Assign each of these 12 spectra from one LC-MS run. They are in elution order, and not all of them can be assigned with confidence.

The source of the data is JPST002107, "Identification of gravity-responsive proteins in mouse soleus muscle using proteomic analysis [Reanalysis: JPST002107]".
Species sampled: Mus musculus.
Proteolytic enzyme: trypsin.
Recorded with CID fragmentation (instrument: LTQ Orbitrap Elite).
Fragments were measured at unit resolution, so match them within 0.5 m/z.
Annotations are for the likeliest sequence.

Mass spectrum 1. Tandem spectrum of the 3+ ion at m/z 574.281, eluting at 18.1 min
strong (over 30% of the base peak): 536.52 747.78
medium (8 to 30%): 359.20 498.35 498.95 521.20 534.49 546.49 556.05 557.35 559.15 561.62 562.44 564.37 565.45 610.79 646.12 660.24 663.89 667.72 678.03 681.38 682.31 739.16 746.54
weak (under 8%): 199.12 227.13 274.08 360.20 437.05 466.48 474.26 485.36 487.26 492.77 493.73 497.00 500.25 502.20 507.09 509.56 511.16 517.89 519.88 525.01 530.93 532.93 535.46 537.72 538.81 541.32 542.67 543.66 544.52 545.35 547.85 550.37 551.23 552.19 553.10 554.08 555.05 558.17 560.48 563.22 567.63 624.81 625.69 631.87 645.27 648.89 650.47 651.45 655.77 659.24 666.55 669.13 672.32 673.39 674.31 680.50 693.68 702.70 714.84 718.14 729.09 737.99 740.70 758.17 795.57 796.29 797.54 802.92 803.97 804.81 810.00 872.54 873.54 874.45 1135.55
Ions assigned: 359.20 is y3, 466.48 is y8++, 546.49 is y9++, 610.79 is y10++, 667.72 is y11++, 747.78 is y12++, 498.95 is y12+++, 803.97 is y13++, 536.52 is y13+++, 559.15 is b9++, 681.38 is b11++, 199.12 is a2, 360.20 is y3 isotope
Rank 1: ILC[Carbamidomethyl]NKC[Carbamidomethyl]ATREDSPR isolated at M+1 98%

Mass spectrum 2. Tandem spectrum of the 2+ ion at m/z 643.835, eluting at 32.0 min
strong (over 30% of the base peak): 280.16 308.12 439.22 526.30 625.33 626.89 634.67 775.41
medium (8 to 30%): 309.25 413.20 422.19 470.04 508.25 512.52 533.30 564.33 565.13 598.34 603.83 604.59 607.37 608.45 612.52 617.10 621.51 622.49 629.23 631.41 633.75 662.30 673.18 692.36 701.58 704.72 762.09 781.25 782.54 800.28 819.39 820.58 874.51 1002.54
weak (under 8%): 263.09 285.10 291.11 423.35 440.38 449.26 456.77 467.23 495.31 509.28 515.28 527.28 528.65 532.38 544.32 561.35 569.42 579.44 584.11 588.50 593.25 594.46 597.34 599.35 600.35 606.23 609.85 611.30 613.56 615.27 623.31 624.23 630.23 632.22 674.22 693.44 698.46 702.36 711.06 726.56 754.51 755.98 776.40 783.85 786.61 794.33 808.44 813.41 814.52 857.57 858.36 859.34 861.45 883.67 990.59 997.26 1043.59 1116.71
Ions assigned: 533.30 is y4, 662.30 is y5, 775.41 is y6, 874.51 is y7, 1002.54 is y8, 285.10 is b2, 413.20 is b3, 625.33 is b5, 754.51 is b6, 515.28 is y4-H2O, 495.31 is b4-NH3, 607.37 is b5-H2O, 634.67 is p-H2O++, 608.45 is b5-H2O isotope, 776.40 is y6 isotope
Rank 1: [Carbamidomethyl]-LNQVLEEEQK 85%; another sequence or form 15%

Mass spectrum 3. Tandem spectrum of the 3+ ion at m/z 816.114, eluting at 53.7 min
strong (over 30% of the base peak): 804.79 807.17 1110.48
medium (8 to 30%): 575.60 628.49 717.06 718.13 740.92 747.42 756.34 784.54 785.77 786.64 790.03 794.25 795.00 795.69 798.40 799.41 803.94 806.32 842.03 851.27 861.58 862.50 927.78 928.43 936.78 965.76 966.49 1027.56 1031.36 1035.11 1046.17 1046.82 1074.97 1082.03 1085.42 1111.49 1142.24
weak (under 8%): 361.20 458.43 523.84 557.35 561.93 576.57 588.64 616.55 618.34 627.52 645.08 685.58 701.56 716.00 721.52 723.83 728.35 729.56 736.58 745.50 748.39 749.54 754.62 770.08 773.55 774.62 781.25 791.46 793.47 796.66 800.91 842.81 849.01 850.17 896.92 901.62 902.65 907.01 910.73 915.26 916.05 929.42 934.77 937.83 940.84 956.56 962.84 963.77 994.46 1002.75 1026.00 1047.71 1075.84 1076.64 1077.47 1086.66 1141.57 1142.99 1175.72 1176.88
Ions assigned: 575.60 is y5, 747.42 is y7, 861.58 is y8, 1046.82 is y9, 1175.72 is y10, 851.27 is y15++, 965.76 is y17++, 1031.36 is y18++, 1074.97 is y19++, 717.06 is y19+++, 1110.48 is y20++, 618.34 is b6, 936.78 is b17++, 1027.56 is b10-H2O, 784.54 is b14-H2O++, 1085.42 is b20-H2O++, 927.78 is b17-H2O++ or b9-NH3, 576.57 is y5 isotope, 748.39 is y7 isotope, 862.50 is y8 isotope, 1047.71 is y9 isotope, 1176.88 is y10 isotope
Rank 1: QVASMTKPTTIIEK[Carbamidomethyl]NGDTITIK 70%; another sequence or form 30%

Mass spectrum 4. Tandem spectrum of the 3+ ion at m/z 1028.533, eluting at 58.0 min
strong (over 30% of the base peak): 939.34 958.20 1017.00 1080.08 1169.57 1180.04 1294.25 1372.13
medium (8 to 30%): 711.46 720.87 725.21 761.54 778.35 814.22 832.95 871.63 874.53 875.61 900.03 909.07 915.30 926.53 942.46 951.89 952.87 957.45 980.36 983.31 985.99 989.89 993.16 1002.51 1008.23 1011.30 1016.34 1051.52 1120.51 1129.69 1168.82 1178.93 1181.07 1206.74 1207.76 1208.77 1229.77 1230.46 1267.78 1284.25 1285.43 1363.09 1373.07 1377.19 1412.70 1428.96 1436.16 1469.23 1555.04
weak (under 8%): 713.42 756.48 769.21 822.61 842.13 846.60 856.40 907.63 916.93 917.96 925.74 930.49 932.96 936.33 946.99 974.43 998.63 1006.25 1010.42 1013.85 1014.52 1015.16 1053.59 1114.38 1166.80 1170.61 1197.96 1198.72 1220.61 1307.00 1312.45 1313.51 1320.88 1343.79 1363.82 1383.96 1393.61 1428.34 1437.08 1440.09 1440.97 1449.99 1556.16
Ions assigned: 1206.74 is y11, 983.31 is y18++, 1051.52 is y19++, 1080.08 is y20++, 1129.69 is y21++, 1180.04 is y22++, 1229.77 is y23++, 1294.25 is y24++, 1343.79 is y25++, 1372.13 is y26++, 915.30 is y26+++, 1436.16 is y27++, 958.20 is y27+++, 925.74 is b9, 939.34 is b18++, 1377.19 is b26++, 1412.70 is b27++, 1469.23 is b28++, 1002.51 is y10-H2O, 907.63 is b9-H2O, 725.21 is y14++ or b7, 1207.76 is y11 isotope
Rank 1: VIKGVEVTVGHEQ[Deamidated]EEGGKWPYAGTAEAIK 85%; another sequence or form 15%

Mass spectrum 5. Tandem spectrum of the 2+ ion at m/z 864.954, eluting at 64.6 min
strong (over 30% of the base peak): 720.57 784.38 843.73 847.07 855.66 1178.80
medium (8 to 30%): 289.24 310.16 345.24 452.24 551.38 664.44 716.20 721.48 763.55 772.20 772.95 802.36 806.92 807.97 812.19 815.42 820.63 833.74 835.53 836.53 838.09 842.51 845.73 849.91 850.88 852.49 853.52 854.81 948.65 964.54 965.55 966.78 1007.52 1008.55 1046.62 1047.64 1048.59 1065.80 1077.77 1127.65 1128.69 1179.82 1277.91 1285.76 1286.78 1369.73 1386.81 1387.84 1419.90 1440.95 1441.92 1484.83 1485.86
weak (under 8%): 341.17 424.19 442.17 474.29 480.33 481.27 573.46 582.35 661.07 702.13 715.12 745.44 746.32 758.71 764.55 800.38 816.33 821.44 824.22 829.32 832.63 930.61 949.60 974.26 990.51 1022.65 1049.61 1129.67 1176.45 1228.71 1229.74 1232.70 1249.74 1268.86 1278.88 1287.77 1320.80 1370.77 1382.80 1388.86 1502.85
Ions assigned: 310.16 is y2, 480.33 is y4, 664.44 is y6, 763.55 is y7, 948.65 is y8, 1077.77 is y9, 1178.80 is y10, 1277.91 is y11, 1440.95 is y12, 289.24 is b2, 452.24 is b3, 1249.74 is b10, 1320.80 is b11, 1419.90 is b12, 930.61 is y8-H2O, 1047.64 is b8-H2O, 1232.70 is b10-NH3, 424.19 is a3, 551.38 is y5 or b4, 855.66 is p-H2O++, 764.55 is y7 isotope, 1179.82 is y10 isotope, 1278.88 is y11 isotope, 1441.92 is y12 isotope
Rank 1: C[Carbamidomethyl]QYVTEK[Carbamidomethyl]VLAAVYK 65%; C[Carbamidomethyl]QYVTE[Carbamidomethyl]KVLAAVYK 5%; another sequence or form 30%
Localization is not certain.

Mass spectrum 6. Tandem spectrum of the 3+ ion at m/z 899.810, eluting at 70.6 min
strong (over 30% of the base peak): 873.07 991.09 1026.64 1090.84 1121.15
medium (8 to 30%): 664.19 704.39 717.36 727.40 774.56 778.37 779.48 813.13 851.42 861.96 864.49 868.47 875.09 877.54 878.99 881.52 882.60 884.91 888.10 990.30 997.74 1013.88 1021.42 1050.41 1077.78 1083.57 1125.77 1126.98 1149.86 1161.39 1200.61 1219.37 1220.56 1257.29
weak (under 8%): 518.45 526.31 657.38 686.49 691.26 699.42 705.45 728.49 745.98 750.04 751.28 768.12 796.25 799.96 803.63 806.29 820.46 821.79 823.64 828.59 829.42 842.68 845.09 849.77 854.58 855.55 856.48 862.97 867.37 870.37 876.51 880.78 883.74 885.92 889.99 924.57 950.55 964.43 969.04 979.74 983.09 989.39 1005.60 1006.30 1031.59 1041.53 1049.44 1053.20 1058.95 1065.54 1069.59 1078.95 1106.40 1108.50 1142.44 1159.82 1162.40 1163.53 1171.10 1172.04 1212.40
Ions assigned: 657.38 is y7, 991.09 is y18++, 1026.64 is y19++, 1090.84 is y20++, 717.36 is b7, 1021.42 is b18++, 1077.78 is b19++, 851.42 is b24+++, 1219.37 is y23++ or b22++
Rank 1: IFDAAKAPIQWEERNVTAIQ[Deamidated]GPGGK 35%; IFDAAKAPIQ[Deamidated]WEERNVTAIQGPGGK 30%; IFDAAKAPIQWEERN[Deamidated]VTAIQGPGGK 20%; another sequence or form 15%
Localization is not certain.

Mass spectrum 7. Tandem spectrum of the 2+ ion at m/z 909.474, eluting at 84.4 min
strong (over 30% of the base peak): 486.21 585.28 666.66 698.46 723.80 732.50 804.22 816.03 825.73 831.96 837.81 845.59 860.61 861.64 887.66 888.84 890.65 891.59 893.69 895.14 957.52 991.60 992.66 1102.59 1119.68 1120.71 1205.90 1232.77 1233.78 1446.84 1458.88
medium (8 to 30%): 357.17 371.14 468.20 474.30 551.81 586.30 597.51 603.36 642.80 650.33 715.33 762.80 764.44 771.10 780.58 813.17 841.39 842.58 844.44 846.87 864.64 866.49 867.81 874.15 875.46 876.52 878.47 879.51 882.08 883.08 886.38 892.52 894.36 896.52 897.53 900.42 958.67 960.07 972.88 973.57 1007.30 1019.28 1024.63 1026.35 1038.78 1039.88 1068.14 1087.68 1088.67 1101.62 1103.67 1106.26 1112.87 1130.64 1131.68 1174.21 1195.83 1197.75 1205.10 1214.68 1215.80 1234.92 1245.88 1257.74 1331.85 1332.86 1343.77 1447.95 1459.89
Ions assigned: 474.30 is y4, 603.36 is y5, 732.50 is y6, 860.61 is y7, 991.60 is y8, 1119.68 is y9, 1232.77 is y10, 1331.85 is y11, 666.66 is y11++, 1446.84 is y12, 816.03 is y14++, 973.57 is y8-H2O, 1101.62 is y9-H2O, 1197.75 is b11-H2O, 900.42 is p-H2O++, 861.64 is y7 isotope, 992.66 is y8 isotope, 1120.71 is y9 isotope, 1233.78 is y10 isotope, 1332.86 is y11 isotope, 1447.95 is y12 isotope
Rank 1: [Carbamyl]-SGALDVLQMKEEDVLK 90%

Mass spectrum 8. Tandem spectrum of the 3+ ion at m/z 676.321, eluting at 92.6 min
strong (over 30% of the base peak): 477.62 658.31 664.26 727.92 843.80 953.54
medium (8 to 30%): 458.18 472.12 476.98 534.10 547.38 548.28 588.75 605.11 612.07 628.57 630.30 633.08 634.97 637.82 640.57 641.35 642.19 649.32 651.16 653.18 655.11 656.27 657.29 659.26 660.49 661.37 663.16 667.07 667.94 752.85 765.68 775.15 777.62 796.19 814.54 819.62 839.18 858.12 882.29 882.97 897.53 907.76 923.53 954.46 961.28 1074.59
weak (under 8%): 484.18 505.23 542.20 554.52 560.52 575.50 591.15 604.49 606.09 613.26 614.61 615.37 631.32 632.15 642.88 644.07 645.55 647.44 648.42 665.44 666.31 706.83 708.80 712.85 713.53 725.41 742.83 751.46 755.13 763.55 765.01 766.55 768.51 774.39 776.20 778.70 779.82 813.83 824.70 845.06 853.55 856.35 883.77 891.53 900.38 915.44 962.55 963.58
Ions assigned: 725.41 is y6, 953.54 is y8, 477.62 is y8++, 534.10 is y9++, 658.31 is y11++, 961.28 is b7, 897.53 is b14++, 796.19 is y13++ or b6-H2O, 954.46 is y8 isotope
Rank 1: [Carbamyl]-MM[Oxidation]DFETFLPMLQHISK 45%; [Carbamyl]-M[Oxidation]MDFETFLPMLQHISK 40%; another sequence or form 15%
Localization is not certain.

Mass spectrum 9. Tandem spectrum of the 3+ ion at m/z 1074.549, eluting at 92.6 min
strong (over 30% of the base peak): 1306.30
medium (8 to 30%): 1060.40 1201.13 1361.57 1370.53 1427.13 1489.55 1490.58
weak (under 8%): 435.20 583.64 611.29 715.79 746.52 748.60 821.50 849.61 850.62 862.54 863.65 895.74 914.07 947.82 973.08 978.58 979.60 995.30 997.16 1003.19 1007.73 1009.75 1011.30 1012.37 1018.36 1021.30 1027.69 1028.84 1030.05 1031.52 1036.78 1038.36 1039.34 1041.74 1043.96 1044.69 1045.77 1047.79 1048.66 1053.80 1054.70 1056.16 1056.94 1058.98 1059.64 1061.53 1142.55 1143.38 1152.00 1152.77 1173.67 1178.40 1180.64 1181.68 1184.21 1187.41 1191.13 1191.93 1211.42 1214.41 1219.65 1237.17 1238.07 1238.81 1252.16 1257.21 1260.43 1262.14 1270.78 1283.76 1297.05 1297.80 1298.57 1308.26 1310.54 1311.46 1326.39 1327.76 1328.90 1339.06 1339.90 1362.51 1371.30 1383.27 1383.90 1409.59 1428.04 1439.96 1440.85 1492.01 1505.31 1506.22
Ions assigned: 1201.13 is y21++, 1306.30 is y23++, 1370.53 is y24++, 1427.13 is y25++, 1505.31 is y27++, 611.29 is b6, 821.50 is b8, 1237.17 is b22++, 1489.55 is b27++, 1361.57 is y24-H2O++
Rank 1: VIGVLEPLPPEDYTKLEFSDETFGSN[Deamidated]VPK 35%; another sequence or form 65%

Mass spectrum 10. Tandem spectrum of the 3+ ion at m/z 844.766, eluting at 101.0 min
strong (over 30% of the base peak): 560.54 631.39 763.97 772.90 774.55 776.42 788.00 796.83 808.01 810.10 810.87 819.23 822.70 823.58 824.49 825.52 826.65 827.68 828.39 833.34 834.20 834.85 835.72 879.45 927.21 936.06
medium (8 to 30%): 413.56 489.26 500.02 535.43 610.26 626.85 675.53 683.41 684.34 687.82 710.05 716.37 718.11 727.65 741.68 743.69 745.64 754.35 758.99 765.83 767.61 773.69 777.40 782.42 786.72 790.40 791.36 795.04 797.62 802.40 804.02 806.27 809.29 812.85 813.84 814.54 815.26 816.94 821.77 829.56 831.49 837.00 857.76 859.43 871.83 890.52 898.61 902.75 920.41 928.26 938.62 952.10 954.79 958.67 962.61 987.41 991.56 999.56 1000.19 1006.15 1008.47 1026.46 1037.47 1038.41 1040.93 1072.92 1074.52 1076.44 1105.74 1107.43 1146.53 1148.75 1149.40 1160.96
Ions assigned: 489.26 is y5, 560.54 is y6, 631.39 is y7, 825.52 is y8, 938.62 is y9, 626.85 is y12++, 683.41 is y13++, 822.70 is y15++, 999.56 is y18++, 776.42 is b7, 777.40 is b7 isotope
Rank 1: SGENFKLLYDLADQLH[Carbamidomethyl]AAVGASR 75%; another sequence or form 25%

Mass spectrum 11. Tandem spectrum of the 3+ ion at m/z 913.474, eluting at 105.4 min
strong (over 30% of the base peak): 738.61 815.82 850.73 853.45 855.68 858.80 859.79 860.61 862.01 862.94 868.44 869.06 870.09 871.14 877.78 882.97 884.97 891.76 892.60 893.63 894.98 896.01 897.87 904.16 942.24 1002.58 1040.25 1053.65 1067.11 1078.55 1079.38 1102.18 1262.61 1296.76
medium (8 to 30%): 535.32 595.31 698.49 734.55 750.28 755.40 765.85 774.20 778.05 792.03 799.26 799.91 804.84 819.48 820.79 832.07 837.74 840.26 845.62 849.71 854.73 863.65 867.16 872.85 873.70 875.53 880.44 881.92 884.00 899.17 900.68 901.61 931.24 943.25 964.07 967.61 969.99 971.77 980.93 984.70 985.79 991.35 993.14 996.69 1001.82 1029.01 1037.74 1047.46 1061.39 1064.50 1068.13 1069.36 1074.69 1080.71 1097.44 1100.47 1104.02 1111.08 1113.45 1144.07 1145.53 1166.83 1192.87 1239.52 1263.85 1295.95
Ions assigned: 535.32 is y4, 734.55 is y6, 1079.38 is y9, 738.61 is y13++, 868.44 is y15++, 942.24 is y16++, 1262.61 is b11, 873.70 is b16++, 1102.18 is b20++, 1002.58 is b9 or b18++
Rank 1: GQLTIDQVFPYPSVLSEEQAQFLK isolated at M+1 75%; another sequence or form 25%

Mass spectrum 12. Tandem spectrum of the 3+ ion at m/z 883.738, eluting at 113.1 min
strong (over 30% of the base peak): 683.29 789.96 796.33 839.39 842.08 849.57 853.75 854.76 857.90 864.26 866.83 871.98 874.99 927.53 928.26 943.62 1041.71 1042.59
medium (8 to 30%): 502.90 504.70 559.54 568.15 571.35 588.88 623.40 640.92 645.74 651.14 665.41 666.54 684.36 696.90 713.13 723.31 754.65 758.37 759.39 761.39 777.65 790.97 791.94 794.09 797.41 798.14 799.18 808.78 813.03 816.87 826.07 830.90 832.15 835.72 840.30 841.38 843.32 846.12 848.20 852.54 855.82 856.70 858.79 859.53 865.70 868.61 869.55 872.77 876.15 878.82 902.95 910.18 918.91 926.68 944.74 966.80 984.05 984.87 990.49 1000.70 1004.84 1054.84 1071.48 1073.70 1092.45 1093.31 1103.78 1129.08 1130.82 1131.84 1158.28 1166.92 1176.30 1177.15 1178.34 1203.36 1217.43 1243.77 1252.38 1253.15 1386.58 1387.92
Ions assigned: 568.15 is y4, 683.29 is y5, 796.33 is y6, 943.62 is y7, 1071.48 is y8, 826.07 is y13++, 623.40 is b11++, 754.65 is b13++, 789.96 is b14++, 853.75 is b15++, 927.53 is b16++, 984.05 is b17++, 1041.71 is b18++, 1252.38 is b21++, 684.36 is y5 isotope, 797.41 is y6 isotope, 944.74 is y7 isotope
Rank 1: ATAEQLK[Carbamidomethyl]TVMDDFAQFLDTC[Carbamidomethyl]C[Carbamidomethyl]K 30%; ATAEQLKTVMD[Carbamidomethyl]DFAQFLDTC[Carbamidomethyl]C[Carbamidomethyl]K 15%; ATAE[Carbamidomethyl]QLKTVMDDFAQFLDTC[Carbamidomethyl]C[Carbamidomethyl]K 10%; ATAEQLKTVM[Carbamidomethyl]DDFAQFLDTC[Carbamidomethyl]C[Carbamidomethyl]K 10%; another sequence or form 35%
Localization is not certain.